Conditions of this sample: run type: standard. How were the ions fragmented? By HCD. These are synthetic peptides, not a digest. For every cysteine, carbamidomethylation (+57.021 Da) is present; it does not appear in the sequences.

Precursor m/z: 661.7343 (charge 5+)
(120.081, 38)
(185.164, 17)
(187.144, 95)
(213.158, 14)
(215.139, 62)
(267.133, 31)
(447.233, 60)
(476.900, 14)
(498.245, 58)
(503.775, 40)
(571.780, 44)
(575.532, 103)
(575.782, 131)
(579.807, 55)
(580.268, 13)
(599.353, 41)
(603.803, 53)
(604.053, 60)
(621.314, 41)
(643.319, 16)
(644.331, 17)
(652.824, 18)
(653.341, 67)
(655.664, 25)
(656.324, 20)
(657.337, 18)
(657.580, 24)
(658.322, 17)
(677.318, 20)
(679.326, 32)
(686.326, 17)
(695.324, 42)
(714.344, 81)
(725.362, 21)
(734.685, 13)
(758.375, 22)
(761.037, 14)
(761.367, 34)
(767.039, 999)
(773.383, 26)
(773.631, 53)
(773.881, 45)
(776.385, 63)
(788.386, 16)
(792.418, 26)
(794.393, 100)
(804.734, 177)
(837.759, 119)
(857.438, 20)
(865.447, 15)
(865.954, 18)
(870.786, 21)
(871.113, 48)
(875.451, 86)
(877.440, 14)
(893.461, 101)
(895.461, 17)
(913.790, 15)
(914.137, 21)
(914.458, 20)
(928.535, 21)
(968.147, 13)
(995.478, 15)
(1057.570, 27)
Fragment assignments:
- imm. F, 120.081
- internal VI-CO, 185.164
- a(2), 187.144
- internal VI, 213.158
- b(2), 215.139
- y(8)++, 498.245
- y(9)++, 571.780
- y(10)++, 621.314
- parent-NH3^5, 658.322
- b(6)-H2O, 677.318
- b(6), 695.324
- y(12)++, 714.344
- internal PERVNE, 725.362
- y(18)+++, 734.685
- y(19)+++, 767.039
- b(7)-H2O, 776.385
- b(14)-H2O++, 792.418
- b(7), 794.393
- y(20)+++, 804.734
- y(21)+++, 837.759
- b(15)-NH3++, 857.438
- b(15)++, 865.954
- y(22)+++, 870.786
- y(22)+++ 13C, 871.113
- b(8)-H2O, 875.451
- b(8), 893.461
- y(23)+++, 913.790
- y(24)+++, 968.147
- y(8), 995.478
Likeliest peptide: TLTSYEVVIPERVNEFGEVFPQSHHFSR
ID confidence: probable, 90%
Theoretical neutral mass: 3303.6313 Da; Intensity explained: 66%; Precursor neutral mass: 3303.635 Da; Residues the ladder does not order: T1-L2, T3-S4, E11-E15, G17-E18, P21-R28